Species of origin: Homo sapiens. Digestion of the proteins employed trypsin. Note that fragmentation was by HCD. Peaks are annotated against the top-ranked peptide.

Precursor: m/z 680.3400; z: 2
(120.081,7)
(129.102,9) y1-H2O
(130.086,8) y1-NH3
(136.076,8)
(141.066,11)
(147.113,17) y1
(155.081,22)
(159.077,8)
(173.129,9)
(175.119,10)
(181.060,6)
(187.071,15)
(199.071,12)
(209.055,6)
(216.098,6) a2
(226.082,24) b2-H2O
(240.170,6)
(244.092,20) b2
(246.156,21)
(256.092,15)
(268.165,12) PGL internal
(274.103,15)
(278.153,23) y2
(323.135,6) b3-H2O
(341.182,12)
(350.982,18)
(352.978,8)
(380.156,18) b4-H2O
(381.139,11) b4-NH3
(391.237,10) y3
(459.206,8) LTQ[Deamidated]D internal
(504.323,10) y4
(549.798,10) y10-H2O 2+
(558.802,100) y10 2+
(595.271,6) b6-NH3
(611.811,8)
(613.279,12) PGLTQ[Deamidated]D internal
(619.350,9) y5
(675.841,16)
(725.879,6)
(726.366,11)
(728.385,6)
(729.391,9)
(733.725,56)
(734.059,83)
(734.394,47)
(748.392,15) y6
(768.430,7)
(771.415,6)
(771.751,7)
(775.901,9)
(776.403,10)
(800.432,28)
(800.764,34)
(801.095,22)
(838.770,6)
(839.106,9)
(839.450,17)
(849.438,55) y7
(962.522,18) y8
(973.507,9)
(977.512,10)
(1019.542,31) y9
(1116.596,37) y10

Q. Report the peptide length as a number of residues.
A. Peptide length = 12 residues.

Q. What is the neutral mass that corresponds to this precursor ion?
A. That works out to 1358.665 Da: (m/z − 1.00728) × 2.

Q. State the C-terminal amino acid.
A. Lysine, symbol K.

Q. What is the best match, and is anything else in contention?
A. ENPGLTQ[Deamidated]DIIMK
Reliability: highly likely